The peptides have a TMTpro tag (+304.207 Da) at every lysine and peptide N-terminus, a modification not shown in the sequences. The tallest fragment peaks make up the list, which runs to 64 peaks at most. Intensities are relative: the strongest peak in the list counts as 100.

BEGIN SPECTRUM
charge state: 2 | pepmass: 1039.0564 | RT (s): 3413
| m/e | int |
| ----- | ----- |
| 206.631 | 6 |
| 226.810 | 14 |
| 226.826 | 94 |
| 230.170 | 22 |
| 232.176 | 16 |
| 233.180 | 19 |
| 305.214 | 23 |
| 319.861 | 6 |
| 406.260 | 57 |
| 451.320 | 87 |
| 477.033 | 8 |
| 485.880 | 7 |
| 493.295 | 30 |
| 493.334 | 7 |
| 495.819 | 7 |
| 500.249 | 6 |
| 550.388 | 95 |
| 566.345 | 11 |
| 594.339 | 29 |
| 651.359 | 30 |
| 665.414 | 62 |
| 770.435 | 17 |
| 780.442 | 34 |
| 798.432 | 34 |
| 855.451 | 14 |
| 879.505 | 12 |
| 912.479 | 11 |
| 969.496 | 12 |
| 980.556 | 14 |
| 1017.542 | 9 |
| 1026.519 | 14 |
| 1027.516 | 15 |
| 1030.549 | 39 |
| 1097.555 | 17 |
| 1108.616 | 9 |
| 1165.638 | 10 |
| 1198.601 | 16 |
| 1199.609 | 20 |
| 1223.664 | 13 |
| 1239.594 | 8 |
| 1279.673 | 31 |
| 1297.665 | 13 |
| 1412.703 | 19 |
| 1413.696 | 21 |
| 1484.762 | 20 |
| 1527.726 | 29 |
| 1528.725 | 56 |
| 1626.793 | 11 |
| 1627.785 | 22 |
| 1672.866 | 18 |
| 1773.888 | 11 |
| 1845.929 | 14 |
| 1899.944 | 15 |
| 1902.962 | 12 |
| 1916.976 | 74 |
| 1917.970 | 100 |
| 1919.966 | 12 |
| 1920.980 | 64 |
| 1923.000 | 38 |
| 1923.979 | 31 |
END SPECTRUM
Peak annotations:
* 305.214 = intact tag
* 406.260 = b1
* 451.320 = y1
* 493.295 = b2
* 550.388 = y2
* 566.345 = a3
* 594.339 = b3
* 651.359 = b4
* 665.414 = y3
* 770.435 = a5
* 780.442 = y4
* 798.432 = b5
* 855.451 = b6
* 879.505 = y5
* 912.479 = b7
* 969.496 = b8
* 980.556 = y6
* 1026.519 = b9
* 1027.516 = b9 isotope
* 1030.549 = precursor-NH3++
* 1097.555 = b10
* 1108.616 = y8
* 1165.638 = y9
* 1198.601 = b11
* 1199.609 = b11 isotope
* 1279.673 = y11
* 1297.665 = b12
* 1412.703 = b13
* 1413.696 = b13 isotope
* 1527.726 = b14
* 1626.793 = b15
Interpretation: TSTGFGGGGATVDDVK (secure)
Monoisotopic mass: 2076.0984 Da
Explained intensity: 54%
Bonds covered: 15 of 15
Source protein: Deoxyribose-phosphate aldolase (deoC, Q6MGR8)
Organism: Bdellovibrio bacteriovorus
Observed mass: 2076.098 Da
Order not shown by the fragments: none

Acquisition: Sample source (organism): Bdellovibrio bacteriovorus HD100. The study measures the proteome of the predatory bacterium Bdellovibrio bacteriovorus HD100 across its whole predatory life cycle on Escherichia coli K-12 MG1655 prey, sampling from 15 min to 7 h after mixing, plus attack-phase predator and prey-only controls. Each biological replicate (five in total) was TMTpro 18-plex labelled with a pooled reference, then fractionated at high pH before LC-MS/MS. Sample details: strain: HD100 and K-12 MG1655; material: cell pellet; genotype: wild type; medium: Ca/HEPES buffer. The proteins had been digested by trypsin. The mass spectrometer was Orbitrap Fusion Lumos.